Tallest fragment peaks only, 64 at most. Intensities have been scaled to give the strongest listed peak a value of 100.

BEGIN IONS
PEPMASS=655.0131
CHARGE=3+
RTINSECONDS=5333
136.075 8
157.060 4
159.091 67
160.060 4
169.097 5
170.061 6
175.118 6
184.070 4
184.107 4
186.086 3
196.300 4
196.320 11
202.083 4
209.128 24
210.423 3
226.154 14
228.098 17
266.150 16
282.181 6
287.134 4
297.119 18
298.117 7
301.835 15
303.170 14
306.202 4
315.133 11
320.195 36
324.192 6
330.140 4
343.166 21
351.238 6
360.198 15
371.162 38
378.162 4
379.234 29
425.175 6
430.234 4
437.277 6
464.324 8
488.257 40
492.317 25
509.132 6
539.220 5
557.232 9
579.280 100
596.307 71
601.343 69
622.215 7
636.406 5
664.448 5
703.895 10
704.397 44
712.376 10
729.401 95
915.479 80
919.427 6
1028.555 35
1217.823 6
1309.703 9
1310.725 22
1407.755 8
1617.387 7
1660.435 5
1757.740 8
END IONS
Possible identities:
#1 (+42.01)-ANSQNPPALLWQIQNAR 0.99
PTMs: acetylation on the N-terminus
Chemical formula: C86H135N27O26
Error: +5.2 ppm
Backbone bonds with an ion: 10 of 16
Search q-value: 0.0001
From protein: Armadillo repeat-containing protein 8 (SMACR_02425, A0A8S8ZQN9)
Location: 2-18
Taxon: Sordaria macrospora
Neutral mass: 1962.017 Da
Fragment annotation: immonium W 159.091, int(PA) 169.097, y1 175.118, int(NS-H2O) 184.070, int(NA) 186.086, int(NS) 202.083, b2 228.098, int(PPA) 266.150, int(PAL) 282.181, a3 287.134, b3-H2O 297.119, b3 315.133, int(NSQ) 330.140, y3 360.198, int(PPAL) 379.234, b4-H2O 425.175, y4 488.257, int(PPALL) 492.317, b5-H2O 539.220, b5 557.232, y5 601.343, y12^2 703.895, y6-NH3 712.376, y6 729.401, y7 915.479, y8 1028.555

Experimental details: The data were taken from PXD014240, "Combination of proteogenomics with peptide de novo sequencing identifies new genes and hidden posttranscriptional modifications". The specimen is from Sordaria macrospora. Conditions of this sample: strain: R19027 (wild type); genotype: wild type; genome: PRJNA391581; material: mycelium; time: 7 days; medium: BMM liquid medium; method: trypsin digestion, pH 8. The digestion used trypsin.